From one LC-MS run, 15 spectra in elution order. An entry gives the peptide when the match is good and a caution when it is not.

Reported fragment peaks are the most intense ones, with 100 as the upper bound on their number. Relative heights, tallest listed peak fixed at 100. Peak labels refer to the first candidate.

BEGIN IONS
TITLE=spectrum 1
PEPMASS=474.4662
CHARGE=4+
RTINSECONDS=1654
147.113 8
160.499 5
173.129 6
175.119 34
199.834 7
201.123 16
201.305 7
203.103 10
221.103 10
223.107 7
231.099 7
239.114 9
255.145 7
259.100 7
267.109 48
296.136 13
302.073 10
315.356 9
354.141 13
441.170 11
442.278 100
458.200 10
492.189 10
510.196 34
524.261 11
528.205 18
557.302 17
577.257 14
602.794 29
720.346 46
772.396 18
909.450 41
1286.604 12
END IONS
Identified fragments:
- y1 +R, 175.119
- y4 +GPI, 442.278
- y5 +N(deam), 557.302
- y7 +SQ, 772.396
- y8 +H, 909.450
- y11++ +SAH, 602.794
- b2 +HE, 267.109
- b3 +S, 354.141
- b4 +S, 441.170
- b5 +S, 528.205
- b5-H2O, 510.196
- a2, 239.114
- int(SAH), 296.136
Best match: HESSSYSAHHSQN(deam)GPIR
Certainty: very strong, 99%
Chemical formula: C78H115N27O29; Calculated mass: 1893.8354 Da; Precursor error: +0.2 ppm; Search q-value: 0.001

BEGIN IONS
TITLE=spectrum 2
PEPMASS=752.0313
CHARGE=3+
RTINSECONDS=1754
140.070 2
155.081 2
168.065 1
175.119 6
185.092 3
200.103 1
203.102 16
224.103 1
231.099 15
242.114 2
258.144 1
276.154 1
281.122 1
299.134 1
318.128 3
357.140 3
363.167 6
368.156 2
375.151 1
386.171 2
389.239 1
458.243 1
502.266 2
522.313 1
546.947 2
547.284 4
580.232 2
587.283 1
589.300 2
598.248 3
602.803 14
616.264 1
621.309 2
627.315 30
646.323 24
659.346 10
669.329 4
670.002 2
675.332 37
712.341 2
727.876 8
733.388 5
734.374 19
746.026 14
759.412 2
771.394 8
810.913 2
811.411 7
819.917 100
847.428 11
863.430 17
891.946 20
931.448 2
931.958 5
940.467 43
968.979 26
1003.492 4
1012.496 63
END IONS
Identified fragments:
- y1 +R, 175.119
- y9, 847.428
- y10++ +R, 502.266
- y12++ +SN, 602.803
- y13++ +L, 659.346
- y14++ +H, 727.876
- y15++ +S, 771.394
- y16++ +P, 819.917
- y17++ +S, 863.430
- y18++ +G, 891.946
- y19++ +P, 940.467
- y20++ +G, 968.979
- y21++ +S, 1012.496
- y21+++, 675.332
- b2 +TE, 231.099
- b3 +S, 318.128
- b4 +G, 375.151
- b7 +PGS, 616.264
- y7-NH3, 646.323
- y16-H2O++, 810.913
- y16-NH3++, 811.411
- y19-NH3++, 931.958
- y21-H2O++, 1003.492
- b4-H2O, 357.140
- b7-H2O, 598.248
- a2, 203.102
- parent-H2O+++, 746.026
- int(GP), 155.081
- int(SP), 185.092
- int(SGP-H2O), 224.103
- int(SGP), 242.114
- int(SGPG), 299.134
Best match: TESGPGSPSHLSNRPSSGGSVTR
Certainty: very strong, 99%
Chemical formula: C90H148N32O36; Calculated mass: 2253.0734 Da; Precursor error: -0.6 ppm; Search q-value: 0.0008

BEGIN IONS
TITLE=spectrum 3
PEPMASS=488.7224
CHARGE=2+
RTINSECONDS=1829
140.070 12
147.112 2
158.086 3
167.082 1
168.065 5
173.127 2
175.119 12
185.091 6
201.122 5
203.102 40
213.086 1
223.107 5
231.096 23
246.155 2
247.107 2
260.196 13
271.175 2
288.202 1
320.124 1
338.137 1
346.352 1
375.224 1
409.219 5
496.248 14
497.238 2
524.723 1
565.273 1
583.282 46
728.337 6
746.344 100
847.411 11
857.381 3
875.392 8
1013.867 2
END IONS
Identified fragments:
- y1 +R, 175.119
- y2 +A, 246.155
- y3 +Y, 409.219
- y4 +S, 496.248
- y5 +S, 583.282
- y6 +Y, 746.344
- y7 +E, 875.392
- b2 +TE, 231.096
- y5-H2O, 565.273
- y6-H2O, 728.337
- y7-H2O, 857.381
- b2-H2O, 213.086
- a2, 203.102
Best match: TEYSSYAR
Certainty: very strong, 99%
Chemical formula: C42H61N11O16; Calculated mass: 975.4298 Da; Precursor error: +0.5 ppm; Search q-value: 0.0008

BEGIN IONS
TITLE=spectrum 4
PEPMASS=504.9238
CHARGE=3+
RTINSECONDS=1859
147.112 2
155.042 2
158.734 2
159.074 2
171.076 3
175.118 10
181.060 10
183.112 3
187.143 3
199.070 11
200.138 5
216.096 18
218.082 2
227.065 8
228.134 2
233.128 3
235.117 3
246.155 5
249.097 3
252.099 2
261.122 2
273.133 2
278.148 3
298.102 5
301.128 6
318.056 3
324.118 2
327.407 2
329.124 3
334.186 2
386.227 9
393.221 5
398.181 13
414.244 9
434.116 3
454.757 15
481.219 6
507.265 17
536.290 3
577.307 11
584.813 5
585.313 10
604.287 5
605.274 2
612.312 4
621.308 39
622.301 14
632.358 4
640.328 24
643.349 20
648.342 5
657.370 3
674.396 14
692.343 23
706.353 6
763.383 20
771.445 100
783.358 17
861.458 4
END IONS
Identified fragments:
- y1 +K, 147.112
- y5, 674.396
- y6 +P, 771.445
- y6++, 386.227
- y7++ +H, 454.757
- y8++ +Y, 536.290
- y9++ +P, 584.813
- y11++ +NE, 706.353
- b2 +TN, 216.096
- y5-NH3, 657.370
- y10-H2O++, 640.328
- b2-NH3, 199.070
- int(PYH), 398.181
Best match: TNEPYHPPR(me)PYK
Certainty: strong, 85%
Next best: other [very weak, 15%]
Chemical formula: C70H101N19O19; Calculated mass: 1511.7521 Da; Precursor error: -1.7 ppm; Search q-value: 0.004

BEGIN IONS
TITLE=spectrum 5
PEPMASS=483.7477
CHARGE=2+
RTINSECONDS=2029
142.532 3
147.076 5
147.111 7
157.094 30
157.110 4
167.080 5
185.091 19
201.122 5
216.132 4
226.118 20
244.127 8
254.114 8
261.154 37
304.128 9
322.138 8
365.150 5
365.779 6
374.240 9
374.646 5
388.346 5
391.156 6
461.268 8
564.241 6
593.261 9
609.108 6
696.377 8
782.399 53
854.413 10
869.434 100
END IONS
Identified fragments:
- y1 +K, 147.111
- y2 +N, 261.154
- y3 +I, 374.240
- y4 +S, 461.268
- y7 +SSF, 782.399
- y8 +S, 869.434
- b2 +PS, 185.091
- b6, 593.261
- b2-H2O, 167.080
- b3-H2O, 254.114
- a2, 157.094
- a3, 244.127
- int(SI), 201.122
- int(SSF-H2O), 304.128
- int(SSF), 322.138
Best match: PSSSFSINK
Certainty: very strong, 99%
Chemical formula: C42H67N11O15; Calculated mass: 965.4818 Da; Precursor error: -1.0 ppm; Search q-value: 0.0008

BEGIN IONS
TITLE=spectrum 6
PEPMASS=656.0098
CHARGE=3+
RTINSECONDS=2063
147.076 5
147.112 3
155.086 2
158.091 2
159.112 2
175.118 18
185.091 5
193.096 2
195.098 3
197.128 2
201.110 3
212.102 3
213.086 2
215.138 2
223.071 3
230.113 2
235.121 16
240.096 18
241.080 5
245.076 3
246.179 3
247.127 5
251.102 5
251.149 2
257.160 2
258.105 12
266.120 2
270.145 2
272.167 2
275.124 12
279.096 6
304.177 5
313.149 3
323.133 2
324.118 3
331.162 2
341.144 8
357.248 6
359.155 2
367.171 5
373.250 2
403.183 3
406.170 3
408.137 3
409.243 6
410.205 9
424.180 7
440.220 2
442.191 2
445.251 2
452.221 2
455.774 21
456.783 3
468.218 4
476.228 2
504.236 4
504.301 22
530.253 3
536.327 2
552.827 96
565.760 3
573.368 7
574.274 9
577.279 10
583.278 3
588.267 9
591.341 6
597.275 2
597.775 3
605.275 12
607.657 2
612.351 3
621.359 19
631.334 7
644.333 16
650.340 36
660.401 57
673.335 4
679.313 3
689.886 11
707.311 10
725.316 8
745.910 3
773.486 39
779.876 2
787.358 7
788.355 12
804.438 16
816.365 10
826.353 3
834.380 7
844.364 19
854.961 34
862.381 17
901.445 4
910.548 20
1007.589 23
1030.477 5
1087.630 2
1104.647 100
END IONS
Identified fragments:
- y1 +R, 175.118
- y3 +VV, 373.250
- y5 +SL, 573.368
- y6 +S, 660.401
- y7 +I, 773.486
- y8 +H, 910.548
- y8++, 455.774
- y9 +P, 1007.589
- y9++, 504.301
- y10 +P, 1104.647
- y10++, 552.827
- y11++ +H, 621.359
- y12++ +H, 689.886
- y14++ +TQ, 804.438
- y15++ +T, 854.961
- b2 +EQ, 258.105
- b3 +T, 359.155
- b5 +TQ, 588.267
- b6 +H, 725.316
- b7 +H, 862.381
- b10++ +PPH, 597.275
- y1-NH3, 158.091
- y2-NH3, 257.160
- y10-NH3, 1087.630
- y11-H2O++, 612.351
- b2-H2O, 240.096
- b2-NH3, 241.080
- b3-H2O, 341.144
- b4-H2O, 442.191
- b6-H2O, 707.311
- b7-H2O, 844.364
- a2, 230.113
- a3, 331.162
- a7, 834.380
- parent-NH3+++, 650.340
- int(HH-CO), 247.127
- int(HI), 251.149
- int(HH), 275.124
- int(TQH), 367.171
- int(QHH), 403.183
- int(PPHI), 445.251
- int(TTQH), 468.218
Best match: EQTTQHHPPHISSLVVR
Certainty: very strong, 99%
Chemical formula: C85H136N28O26; Calculated mass: 1965.0181 Da; Precursor error: -5.3 ppm; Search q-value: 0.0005

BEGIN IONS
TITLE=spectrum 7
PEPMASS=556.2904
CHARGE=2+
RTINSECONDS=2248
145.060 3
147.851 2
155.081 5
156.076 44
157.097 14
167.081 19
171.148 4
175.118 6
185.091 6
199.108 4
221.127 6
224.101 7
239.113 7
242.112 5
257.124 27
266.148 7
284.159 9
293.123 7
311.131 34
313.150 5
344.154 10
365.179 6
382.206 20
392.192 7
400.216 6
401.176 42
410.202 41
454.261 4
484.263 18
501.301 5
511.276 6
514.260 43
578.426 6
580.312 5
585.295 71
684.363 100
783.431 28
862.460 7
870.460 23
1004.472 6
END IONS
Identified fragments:
- y1 +H, 156.076
- y2 +T, 257.124
- y3 +S, 344.154
- y4 +G, 401.176
- y5 +L, 514.260
- y6 +A, 585.295
- y7 +V, 684.363
- y8 +V, 783.431
- y9 +S, 870.460
- y10++ +P, 484.263
- b2 +SG, 145.060
- b3 +P, 242.112
- y2-H2O, 239.113
- b3-H2O, 224.101
- b4-H2O, 311.131
- b5-H2O, 410.202
- int(GP), 155.081
- int(PS-CO), 157.097
- int(PS-H2O), 167.081
- int(PS), 185.091
- int(PSV-H2O), 266.148
- int(PSV), 284.159
- int(PSVVA), 454.261
Best match: SGPSVVALGSTH
Certainty: very strong, 99%
Chemical formula: C47H78N14O17; Calculated mass: 1110.5669 Da; Precursor error: -0.6 ppm; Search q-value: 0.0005

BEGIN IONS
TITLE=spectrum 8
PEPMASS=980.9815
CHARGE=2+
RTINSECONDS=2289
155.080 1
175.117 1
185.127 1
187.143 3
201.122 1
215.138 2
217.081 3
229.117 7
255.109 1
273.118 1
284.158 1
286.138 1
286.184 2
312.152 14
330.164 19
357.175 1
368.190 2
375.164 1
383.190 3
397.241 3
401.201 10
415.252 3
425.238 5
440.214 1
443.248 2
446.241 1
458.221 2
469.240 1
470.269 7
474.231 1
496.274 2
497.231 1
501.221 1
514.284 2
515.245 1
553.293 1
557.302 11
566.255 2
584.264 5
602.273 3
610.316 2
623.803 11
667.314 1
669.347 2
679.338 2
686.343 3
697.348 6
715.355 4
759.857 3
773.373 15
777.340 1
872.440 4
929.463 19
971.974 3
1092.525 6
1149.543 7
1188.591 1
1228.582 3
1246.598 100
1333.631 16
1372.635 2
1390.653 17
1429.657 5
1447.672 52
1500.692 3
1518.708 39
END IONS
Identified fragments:
- y2 +PR(me), 286.184
- y4 +PS, 470.269
- y5 +S, 557.302
- y6 +E, 686.343
- y7 +S, 773.373
- y8 +V, 872.440
- y9 +G, 929.463
- y10 +Y, 1092.525
- y11 +G, 1149.543
- y12 +P, 1246.598
- y12++, 623.803
- y13 +S, 1333.631
- y13++, 667.314
- y14 +G, 1390.653
- y15 +G, 1447.672
- y16 +A, 1518.708
- y16++, 759.857
- b2 +ID, 229.117
- b3 +T, 330.164
- b4 +I, 443.248
- b5 +A, 514.284
- b8 +GGS, 715.355
- b13, 1188.591
- y12-H2O, 1228.582
- y14-H2O, 1372.635
- y15-H2O, 1429.657
- y16-H2O, 1500.692
- b3-H2O, 312.152
- b4-H2O, 425.238
- b5-H2O, 496.274
- b6-H2O, 553.293
- b7-H2O, 610.316
- b8-H2O, 697.348
- a2, 201.122
- a4, 415.252
- parent-H2O++, 971.974
- int(PG), 155.080
- int(IA), 185.127
- int(TI-CO), 187.143
- int(TI), 215.138
- int(DT), 217.081
- int(AGGS), 273.118
- int(PGYG), 375.164
- int(DTIA), 401.201
- int(PGYGV), 474.231
Best match: IDTIAGGSPGYGVSESPSPR(me)
Certainty: moderate, 70%
Next best: other [very weak, 30%]

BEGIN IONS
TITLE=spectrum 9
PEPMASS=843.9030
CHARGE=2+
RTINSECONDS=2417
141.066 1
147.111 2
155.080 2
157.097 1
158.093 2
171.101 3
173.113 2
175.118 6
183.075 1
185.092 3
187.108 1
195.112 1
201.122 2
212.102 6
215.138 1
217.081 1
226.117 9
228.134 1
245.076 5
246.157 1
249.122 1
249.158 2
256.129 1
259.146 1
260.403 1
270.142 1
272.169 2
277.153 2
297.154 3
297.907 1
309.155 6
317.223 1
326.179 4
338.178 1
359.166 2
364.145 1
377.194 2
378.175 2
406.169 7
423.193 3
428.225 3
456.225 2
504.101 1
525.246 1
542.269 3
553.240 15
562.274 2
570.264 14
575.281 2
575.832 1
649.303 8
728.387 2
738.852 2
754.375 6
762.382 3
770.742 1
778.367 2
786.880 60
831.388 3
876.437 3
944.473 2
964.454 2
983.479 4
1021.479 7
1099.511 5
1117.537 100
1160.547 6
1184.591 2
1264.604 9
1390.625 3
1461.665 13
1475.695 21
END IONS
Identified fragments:
- y2 +GR(me), 246.157
- y3 +M, 377.194
- y5 +GQ, 562.274
- y6 +S, 649.303
- y7 +I, 762.382
- y8 +N, 876.437
- y11 +PGS, 1117.537
- y12 +F, 1264.604
- y14 +PN, 1475.695
- y15++ +P, 786.880
- b3 +GGP, 212.102
- b4 +P, 309.155
- b5 +N, 423.193
- b6 +F, 570.264
- y15-NH3++, 778.367
- b5-NH3, 406.169
- b6-NH3, 553.240
- b11-NH3, 1021.479
- a6, 542.269
- int(GP), 155.080
- int(PP), 195.112
- int(IS), 201.122
- int(NI), 228.134
- int(PPNF), 456.225
Best match: GGPPNFPGSNISGQMGR(me)
Certainty: very weak, 35%
Next best: other [moderate, 65%]

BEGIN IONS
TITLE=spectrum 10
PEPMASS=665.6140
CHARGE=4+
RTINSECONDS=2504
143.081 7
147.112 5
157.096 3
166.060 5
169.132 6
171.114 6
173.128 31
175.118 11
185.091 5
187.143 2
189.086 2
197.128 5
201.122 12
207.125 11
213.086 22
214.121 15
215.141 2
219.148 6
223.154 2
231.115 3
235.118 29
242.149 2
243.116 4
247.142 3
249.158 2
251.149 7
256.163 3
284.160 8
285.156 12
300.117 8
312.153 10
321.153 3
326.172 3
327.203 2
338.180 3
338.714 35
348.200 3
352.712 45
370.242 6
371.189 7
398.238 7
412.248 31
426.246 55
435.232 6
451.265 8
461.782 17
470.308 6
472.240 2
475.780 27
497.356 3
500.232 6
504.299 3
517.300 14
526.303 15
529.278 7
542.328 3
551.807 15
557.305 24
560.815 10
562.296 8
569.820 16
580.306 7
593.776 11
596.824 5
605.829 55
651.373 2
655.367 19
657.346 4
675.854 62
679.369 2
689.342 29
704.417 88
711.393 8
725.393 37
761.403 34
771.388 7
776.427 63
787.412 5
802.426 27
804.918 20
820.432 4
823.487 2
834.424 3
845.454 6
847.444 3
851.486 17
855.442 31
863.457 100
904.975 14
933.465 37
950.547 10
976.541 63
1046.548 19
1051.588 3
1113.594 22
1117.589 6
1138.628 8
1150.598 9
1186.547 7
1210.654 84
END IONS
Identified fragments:
- y1 +R, 175.118
- y2 +Y, 338.180
- y3 +I, 451.265
- y4 +E, 580.306
- y5 +V, 679.369
- y6 +P, 776.427
- y7 +S, 863.457
- y8 +L, 976.541
- y9 +H, 1113.594
- y9++, 557.305
- y10 +P, 1210.654
- y10++, 605.829
- y11++ +V, 655.367
- y13++ +PD, 761.403
- y14++ +S, 804.918
- y15++ +T, 855.442
- y16++ +V, 904.975
- y20+++, 787.412
- b2 +SL, 201.122
- b4 +VR(me), 470.308
- b6 +PH, 704.417
- b6++, 352.712
- b7 +F, 851.486
- b7++, 426.246
- b8 +V, 950.547
- b8++, 475.780
- b9++ +T, 526.303
- b10 +S, 1138.628
- b10++, 569.820
- b12++ +PD, 675.854
- b13++ +V, 725.393
- y2-NH3, 321.153
- y4-H2O, 562.296
- y7-H2O, 845.454
- y10-H2O++, 596.824
- b9-H2O++, 517.300
- b10-H2O++, 560.815
- a2, 173.128
- a7, 823.487
- int(SP-CO), 157.096
- int(VP-CO), 169.132
- int(SP), 185.091
- int(TS), 189.086
- int(VP), 197.128
- int(PH-CO), 207.125
- int(PD), 213.086
- int(FV-CO), 219.148
- int(HL-CO), 223.154
- int(PH), 235.118
- int(FV), 247.142
- int(HL), 251.149
- int(SPV), 284.160
- int(SPD), 300.117
- int(PDV), 312.153
- int(PVE), 326.172
- int(PHL), 348.200
- int(PHLS), 435.232
- int(VR(me)PH), 504.299
Best match: SLVR(me)PHFVTSPDVPHLSPVEIYR
Certainty: strong, 85%
Next best: other [very weak, 15%]
Chemical formula: C123H191N33O33; Calculated mass: 2658.4282 Da; Precursor error: -0.5 ppm; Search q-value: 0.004

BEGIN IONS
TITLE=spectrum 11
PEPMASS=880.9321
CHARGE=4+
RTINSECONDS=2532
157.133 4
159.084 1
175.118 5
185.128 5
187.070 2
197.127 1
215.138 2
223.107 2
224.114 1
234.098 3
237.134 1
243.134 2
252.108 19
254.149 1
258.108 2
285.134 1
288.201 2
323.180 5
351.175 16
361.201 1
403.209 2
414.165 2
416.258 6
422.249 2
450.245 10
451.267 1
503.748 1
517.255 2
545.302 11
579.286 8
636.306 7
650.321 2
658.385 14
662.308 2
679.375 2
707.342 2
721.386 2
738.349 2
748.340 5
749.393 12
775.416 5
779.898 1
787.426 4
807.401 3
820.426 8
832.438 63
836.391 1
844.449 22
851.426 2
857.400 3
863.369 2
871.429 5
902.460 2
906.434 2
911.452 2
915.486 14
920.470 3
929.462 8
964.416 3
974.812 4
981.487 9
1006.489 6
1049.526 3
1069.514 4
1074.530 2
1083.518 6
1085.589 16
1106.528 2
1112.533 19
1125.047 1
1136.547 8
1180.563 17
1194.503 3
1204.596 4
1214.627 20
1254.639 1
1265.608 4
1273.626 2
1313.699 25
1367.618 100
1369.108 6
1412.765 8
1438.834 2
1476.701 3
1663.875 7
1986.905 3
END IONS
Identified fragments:
- y1 +R, 175.118
- y3 +LY, 451.267
- y5 +ID, 679.375
- y7 +GD, 851.426
- y9 +TM, 1083.518
- y10 +P, 1180.563
- y13++ +HLK, 779.898
- y18++, 1069.514
- y22++, 1273.626
- y29+++, 1136.547
- b2 +IA, 185.128
- b9, 1112.533
- b19+++, 738.349
- b3-H2O, 254.149
- a2, 157.133
Best match: IASYYYITHGTIATYN(deam)EHLKPTMGDIDLYR
Certainty: weak, 60%
Next best: IASYYYITHGTIATYNEHLKPTMGDIDLYR as its M+1 isotope [very weak, 5%]; other [very weak, 35%]
The extra dalton could be deamidation or an isotope peak.

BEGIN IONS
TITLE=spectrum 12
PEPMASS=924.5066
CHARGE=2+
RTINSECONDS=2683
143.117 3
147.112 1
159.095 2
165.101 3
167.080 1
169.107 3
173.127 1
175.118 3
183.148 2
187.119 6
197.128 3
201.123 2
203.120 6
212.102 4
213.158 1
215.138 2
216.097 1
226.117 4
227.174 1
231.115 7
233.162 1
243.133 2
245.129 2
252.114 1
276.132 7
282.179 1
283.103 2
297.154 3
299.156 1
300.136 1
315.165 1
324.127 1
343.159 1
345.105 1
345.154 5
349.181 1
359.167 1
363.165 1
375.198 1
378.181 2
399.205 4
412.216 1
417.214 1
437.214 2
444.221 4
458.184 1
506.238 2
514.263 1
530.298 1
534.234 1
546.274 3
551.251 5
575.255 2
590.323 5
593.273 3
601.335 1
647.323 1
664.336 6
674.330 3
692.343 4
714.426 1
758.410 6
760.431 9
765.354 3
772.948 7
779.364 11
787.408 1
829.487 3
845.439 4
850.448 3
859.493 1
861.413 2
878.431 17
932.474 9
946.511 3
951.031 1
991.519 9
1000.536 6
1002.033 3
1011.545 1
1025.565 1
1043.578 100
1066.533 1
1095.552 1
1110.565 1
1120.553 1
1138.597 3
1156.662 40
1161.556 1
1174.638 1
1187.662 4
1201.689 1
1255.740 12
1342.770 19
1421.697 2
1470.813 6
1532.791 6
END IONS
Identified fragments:
- y1 +R, 175.118
- y3 +SS, 349.181
- y6 +GAL, 590.323
- y8 +GI, 760.431
- y9 +V, 859.493
- y11 +PS, 1043.578
- y12 +L, 1156.662
- y13 +V, 1255.740
- y14 +S, 1342.770
- y15 +Q, 1470.813
- b2 +MV, 231.115
- b3 +F, 378.181
- b4 +Q, 506.238
- b5 +S, 593.273
- b6 +V, 692.343
- y11-H2O, 1025.565
- b5-H2O, 575.255
- b6-H2O, 674.330
- b7-H2O, 787.408
- a2, 203.120
- int(LS-CO), 173.127
- int(LS), 201.123
- int(VL), 213.158
- int(QS), 216.097
- int(FQ), 276.132
- int(QSV-H2O), 297.154
- int(QSV), 315.165
- int(FQS-H2O), 345.154
- int(FQS), 363.165
- int(VFQ), 375.198
Best match: MVFQSVLPSVGIGALSSR
Certainty: very strong, 99%
Chemical formula: C82H138N22O24S; Calculated mass: 1846.9975 Da; Precursor error: +0.6 ppm; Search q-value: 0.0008

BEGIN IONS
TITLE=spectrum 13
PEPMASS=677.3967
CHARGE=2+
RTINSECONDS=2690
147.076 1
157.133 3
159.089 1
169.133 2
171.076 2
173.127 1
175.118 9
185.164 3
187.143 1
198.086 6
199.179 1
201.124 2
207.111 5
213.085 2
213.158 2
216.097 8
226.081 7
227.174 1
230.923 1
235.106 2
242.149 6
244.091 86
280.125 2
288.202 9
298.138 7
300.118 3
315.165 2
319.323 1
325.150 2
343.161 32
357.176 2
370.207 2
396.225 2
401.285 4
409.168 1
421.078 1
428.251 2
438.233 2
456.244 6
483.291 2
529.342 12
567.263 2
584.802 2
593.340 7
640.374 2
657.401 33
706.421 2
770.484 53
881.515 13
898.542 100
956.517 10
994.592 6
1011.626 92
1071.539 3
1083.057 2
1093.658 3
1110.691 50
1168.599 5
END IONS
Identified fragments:
- y1 +R, 175.118
- y2 +L, 288.202
- y3 +I, 401.285
- y4 +Q, 529.342
- y5 +Q, 657.401
- y6 +L, 770.484
- y7 +Q, 898.542
- y8 +L, 1011.626
- y9 +V, 1110.691
- b2 +N(deam)Q, 244.091
- b3 +V, 343.161
- b4 +L, 456.244
- y5-NH3, 640.374
- y7-NH3, 881.515
- y8-NH3, 994.592
- y9-NH3, 1093.658
- b2-H2O, 226.081
- b3-H2O, 325.150
- b4-H2O, 438.233
- a2, 216.097
- a3, 315.165
- a4, 428.251
- int(VL-CO), 185.164
- int(IL-CO), 199.179
- int(VL), 213.158
- int(IL), 227.174
- int(LQ), 242.149
- int(QLQ), 370.207
- int(LQLQ), 483.291
Best match: N(deam)QVLQLQQILR
Certainty: strong, 85%
Next best: NQ(deam)VLQLQQILR [very weak, 15%]
These differ only in where the modification sits.
Chemical formula: C59H104N18O18; Calculated mass: 1352.7776 Da; Precursor error: +0.9 ppm; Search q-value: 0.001

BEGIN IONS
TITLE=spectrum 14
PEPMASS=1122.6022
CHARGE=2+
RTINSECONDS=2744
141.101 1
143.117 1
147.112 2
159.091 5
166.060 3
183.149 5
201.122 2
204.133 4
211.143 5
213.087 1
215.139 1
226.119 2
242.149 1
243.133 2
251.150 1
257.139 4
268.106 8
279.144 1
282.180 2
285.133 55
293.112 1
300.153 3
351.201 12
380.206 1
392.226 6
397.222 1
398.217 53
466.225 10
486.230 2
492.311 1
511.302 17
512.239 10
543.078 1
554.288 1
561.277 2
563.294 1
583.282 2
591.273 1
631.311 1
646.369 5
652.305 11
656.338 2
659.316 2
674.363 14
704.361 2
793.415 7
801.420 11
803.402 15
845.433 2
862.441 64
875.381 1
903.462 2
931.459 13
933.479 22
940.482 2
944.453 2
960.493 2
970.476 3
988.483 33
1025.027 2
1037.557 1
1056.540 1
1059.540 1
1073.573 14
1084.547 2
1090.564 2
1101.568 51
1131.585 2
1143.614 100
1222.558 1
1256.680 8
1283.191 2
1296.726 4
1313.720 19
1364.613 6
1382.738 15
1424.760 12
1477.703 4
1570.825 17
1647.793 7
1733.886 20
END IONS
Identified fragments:
- y1 +K, 147.112
- y2 +G, 204.133
- y3 +F, 351.201
- y4 +D, 466.225
- y5 +W, 652.305
- y7 +PL, 862.441
- y8 +A, 933.479
- y10 +PL, 1143.614
- y12 +GI, 1313.720
- y14 +EQ, 1570.825
- y15 +Y, 1733.886
- b2 +FH, 285.133
- b3 +I, 398.217
- b4 +L, 511.302
- b5 +Y, 674.363
- b6 +E, 803.402
- b7 +Q, 931.459
- b8 +G, 988.483
- b9 +I, 1101.568
- b12 +PLA, 1382.738
- y13-NH3, 1424.760
- b3-H2O, 380.206
- b8-H2O, 970.476
- b9-NH3, 1084.547
- a2, 257.139
- a5, 646.369
- a7, 903.462
- a8, 960.493
- a9, 1073.573
- int(IP-CO), 183.149
- int(IP), 211.143
- int(HI), 251.150
- int(PLA), 282.180
- int(YE), 293.112
- int(PLW), 397.222
- int(PLWDF), 659.316
- imm. W, 159.091
Best match: FHILYEQGIPLAPLWDFGK
Certainty: strong, 90%
Chemical formula: C111H158N24O26; Calculated mass: 2243.1779 Da; Precursor error: +5.3 ppm; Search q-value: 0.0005

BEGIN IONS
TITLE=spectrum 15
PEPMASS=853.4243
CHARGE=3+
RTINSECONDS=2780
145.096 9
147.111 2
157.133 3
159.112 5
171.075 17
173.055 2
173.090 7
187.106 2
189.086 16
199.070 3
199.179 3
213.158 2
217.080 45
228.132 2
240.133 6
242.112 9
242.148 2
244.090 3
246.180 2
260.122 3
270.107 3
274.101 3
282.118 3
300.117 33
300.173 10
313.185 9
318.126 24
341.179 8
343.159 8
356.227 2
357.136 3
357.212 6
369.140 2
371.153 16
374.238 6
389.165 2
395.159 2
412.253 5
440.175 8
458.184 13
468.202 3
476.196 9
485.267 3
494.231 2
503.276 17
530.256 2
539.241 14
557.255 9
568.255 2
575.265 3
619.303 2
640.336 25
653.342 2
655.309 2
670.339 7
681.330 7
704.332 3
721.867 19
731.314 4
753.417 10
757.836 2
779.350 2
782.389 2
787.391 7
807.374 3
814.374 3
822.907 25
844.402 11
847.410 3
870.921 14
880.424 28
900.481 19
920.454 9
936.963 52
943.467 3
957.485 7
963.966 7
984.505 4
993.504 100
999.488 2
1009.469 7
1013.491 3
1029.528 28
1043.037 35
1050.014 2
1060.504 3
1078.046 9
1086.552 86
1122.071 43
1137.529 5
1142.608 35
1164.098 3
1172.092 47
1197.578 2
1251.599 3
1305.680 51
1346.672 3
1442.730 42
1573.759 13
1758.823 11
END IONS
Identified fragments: -
Best match: unassigned

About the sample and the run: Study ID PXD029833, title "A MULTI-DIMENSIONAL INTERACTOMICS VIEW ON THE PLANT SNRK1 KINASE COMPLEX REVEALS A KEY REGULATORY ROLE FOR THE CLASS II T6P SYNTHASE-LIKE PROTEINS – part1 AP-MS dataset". Species of origin: Arabidopsis thaliana. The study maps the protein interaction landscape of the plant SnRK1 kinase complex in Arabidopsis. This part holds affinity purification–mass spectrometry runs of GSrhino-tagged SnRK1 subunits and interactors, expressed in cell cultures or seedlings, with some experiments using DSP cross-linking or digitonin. Protease for the digest: trypsin.